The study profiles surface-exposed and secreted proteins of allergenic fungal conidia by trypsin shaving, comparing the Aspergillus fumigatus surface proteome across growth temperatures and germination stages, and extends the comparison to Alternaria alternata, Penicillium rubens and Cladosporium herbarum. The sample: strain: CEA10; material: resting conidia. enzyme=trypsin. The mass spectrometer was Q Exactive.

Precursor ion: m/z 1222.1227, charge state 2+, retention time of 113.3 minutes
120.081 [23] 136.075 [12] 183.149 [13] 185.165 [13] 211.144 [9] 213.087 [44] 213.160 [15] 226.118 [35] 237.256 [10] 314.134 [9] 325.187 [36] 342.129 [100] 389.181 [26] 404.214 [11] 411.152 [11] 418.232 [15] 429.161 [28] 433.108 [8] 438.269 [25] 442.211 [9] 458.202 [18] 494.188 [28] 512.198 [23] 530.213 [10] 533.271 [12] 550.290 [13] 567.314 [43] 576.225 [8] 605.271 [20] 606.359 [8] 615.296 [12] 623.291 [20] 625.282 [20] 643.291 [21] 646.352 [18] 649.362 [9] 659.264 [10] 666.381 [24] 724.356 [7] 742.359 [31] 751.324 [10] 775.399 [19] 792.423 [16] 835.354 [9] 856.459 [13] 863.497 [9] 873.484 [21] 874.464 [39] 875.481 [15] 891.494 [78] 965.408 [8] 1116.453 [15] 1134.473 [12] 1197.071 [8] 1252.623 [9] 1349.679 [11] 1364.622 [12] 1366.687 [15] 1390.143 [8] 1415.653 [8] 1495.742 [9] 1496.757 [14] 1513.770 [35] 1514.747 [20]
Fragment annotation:
226.12: b3 +GPA
550.29: b6 +PLN
792.42: b8 +LE
891.49: b9 +V
1366.69: b13
1513.77: b14 +F
533.27: b6-NH3
646.35: b7-NH3
775.40: b8-NH3
873.48: b9-H2O
874.46: b9-NH3
1349.68: b13-NH3
1495.74: b14-H2O
1496.76: b14-NH3
863.50: a9
325.19: int. PLN
342.13: int. PDE
389.18: int. PQY
429.16: int. PDES
438.27: int. PLNL
567.31: int. PLNLE
606.36: int. PAPLNL
643.29: int. PDESTL
666.38: int. PLNLEV
120.08: F immonium
136.08: Y immonium
Proposed sequence: GPAPLNLEVPQYSFPDESTLVIG (90%)
Mods: none
Formula: C112H171N25O36
Bond coverage: 6 of 22
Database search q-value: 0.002
Precursor neutral mass: 2442.231 Da
Order taken from the database: G1-A3, P4-N6, L7-E8, P10-S13, P15-G23